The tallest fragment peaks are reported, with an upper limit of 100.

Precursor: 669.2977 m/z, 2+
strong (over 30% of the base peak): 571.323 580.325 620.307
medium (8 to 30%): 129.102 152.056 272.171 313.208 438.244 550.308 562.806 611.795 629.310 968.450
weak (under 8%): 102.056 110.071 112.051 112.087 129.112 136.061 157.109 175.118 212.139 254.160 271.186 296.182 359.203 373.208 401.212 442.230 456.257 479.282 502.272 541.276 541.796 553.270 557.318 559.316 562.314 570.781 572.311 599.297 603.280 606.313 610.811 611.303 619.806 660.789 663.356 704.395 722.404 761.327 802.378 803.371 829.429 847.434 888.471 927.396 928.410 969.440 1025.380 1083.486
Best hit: RRPS[Phospho]PQPS[Phospho]PR, near certain, 99%
Modified residues: phosphorylation on S4 and phosphorylation on S8 | Molecular formula: C49H86N20O20P2 | Monoisotopic mass: 1336.5802 Da | Share of listed intensity explained: 40% | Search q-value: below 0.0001 | Measured neutral mass: 1336.581 Da | Order not shown by the fragments: P3-S4, P5-S8
Ion assignments: 112.087: immonium R-NH3, 129.112: a1, 157.109: y1-H2O, 175.118: y1, 254.160: y2-H2O, 272.171: y2, 296.182: b2-NH3, 313.208: b2, 438.244: y4-H3PO4, 479.282: b4-H3PO4, 620.307: precursor-H3PO4 2+, 663.356: y6-H3PO4, 704.395: b6-H3PO4, 761.327: y6, 927.396: y8-H3PO4, 968.450: b8-H3PO4, 1025.380: y8

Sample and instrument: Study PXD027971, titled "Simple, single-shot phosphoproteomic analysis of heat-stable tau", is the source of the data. Species in the dataset: Macaca mulatta and Rattus norvegicus. Experimental condition: material: dorsolateral prefrontal cortex; time: 28.6 years of age; age group: aged; extract: heat-stable fraction, TiO2 phosphopeptide enrichment. Proteins were proteolysed with trypsin. The data come from Q Exactive.